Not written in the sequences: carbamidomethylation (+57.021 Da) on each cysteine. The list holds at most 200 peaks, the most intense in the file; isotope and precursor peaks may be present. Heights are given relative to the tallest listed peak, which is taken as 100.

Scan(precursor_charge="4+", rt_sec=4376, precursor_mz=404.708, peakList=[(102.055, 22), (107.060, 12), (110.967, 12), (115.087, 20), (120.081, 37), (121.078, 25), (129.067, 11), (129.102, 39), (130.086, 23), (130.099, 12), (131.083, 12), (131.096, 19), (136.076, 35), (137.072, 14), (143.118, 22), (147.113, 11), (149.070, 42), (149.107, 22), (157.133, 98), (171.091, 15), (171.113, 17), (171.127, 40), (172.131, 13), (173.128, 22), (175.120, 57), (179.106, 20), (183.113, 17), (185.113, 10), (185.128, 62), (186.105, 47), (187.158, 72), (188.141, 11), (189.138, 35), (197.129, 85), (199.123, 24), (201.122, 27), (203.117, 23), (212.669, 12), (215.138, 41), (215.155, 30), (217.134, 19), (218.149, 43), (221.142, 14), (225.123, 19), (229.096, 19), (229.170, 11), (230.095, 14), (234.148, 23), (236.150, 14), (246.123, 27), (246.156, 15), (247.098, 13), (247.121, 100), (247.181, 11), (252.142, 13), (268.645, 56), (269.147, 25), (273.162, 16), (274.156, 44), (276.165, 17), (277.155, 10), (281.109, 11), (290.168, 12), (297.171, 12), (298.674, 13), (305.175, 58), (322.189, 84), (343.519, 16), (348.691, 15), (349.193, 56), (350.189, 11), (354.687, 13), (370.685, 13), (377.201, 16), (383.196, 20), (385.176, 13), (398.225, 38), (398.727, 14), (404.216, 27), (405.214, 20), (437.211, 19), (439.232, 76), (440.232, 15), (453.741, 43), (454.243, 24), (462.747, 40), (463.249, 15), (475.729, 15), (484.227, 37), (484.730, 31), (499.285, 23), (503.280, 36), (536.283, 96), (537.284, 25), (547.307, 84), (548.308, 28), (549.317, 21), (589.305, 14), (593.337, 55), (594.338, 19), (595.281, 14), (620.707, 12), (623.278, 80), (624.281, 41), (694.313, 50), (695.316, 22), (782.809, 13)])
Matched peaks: 175.120 y1+ +R, 276.165 y2+ +T, 439.232 y3+ +Y, 536.283 y4+ +P, 268.645 y4++, 595.281 b5+, 354.687 b6++ +L, 383.196 b7++ +G, 484.227 b9++ +SD, 589.305 b11++ +LP, 102.055 imm(E), 136.076 imm(Y), 269.147 y4++ isotope, 440.232 y3+ isotope, 484.730 b9++ isotope, 537.284 y4+ isotope
Proposed peptide: KEHAELGSDLPYTR (0.99)
Calculated mass: 1614.8002 Da; Bonds covered: 8 of 13; Protein match: Complex III subunit VII (LOC112277179, A9TET2); Position in protein: 109-122; Organism: Physcomitrium patens

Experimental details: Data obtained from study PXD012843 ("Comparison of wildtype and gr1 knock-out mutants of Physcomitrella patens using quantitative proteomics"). The sample material stems from Physcomitrium patens. enzyme=trypsin. Fragmentation by HCD; spectra measured on Q Exactive.